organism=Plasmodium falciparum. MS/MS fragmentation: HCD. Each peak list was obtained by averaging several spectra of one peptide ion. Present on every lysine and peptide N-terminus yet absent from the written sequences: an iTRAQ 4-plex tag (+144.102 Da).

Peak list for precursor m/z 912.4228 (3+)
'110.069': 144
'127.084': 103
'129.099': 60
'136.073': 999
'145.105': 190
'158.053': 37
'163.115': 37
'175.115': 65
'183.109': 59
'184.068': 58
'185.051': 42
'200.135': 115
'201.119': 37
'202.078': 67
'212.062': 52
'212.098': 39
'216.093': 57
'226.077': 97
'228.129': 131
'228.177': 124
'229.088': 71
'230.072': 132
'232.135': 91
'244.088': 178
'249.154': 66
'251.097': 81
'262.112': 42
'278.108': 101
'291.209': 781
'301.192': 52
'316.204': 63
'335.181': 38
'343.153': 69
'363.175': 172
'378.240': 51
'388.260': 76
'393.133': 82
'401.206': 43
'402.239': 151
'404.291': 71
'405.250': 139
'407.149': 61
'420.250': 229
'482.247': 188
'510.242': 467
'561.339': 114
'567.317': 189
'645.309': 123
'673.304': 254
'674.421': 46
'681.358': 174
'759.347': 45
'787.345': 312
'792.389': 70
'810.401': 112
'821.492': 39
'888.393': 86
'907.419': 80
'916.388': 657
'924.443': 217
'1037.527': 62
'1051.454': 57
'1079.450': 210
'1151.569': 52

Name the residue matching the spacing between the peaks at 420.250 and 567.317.
The observed gap, 147.067, agrees with the residue mass of phenylalanine (F), 147.068.

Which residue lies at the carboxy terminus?
It is lysine (K).

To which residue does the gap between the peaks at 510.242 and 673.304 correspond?
Subtraction gives 163.062, which matches the residue mass of tyrosine (Y) (163.063).

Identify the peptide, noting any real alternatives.
SMFYNEYINDYNINENFEK
Confidence in the match: near certain, 99%

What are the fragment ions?
immonium Y 136.073; intact tag 145.105; int IN-28 200.135; int ND-28 202.078; int NE-28 216.093; int NE-18 226.077; int IN 228.129; int ND 230.072; b1 232.135; int NE 244.088; int NF 262.112; int YN 278.108; y1 291.209; a2 335.181; int IND 343.153; b2 363.175; int NDY 393.133; y2-18 402.239; int YNE 407.149; y2 420.250; a3 482.247; b3 510.242; y3 567.317; a4 645.309; b4 673.304; y4 681.358; a5 759.347; b5 787.345; y5-18 792.389; y5 810.401; a6 888.393; y6-17 907.419; b6 916.388; y6 924.443; y7 1037.527; a7 1051.454; b7 1079.450; y8 1151.569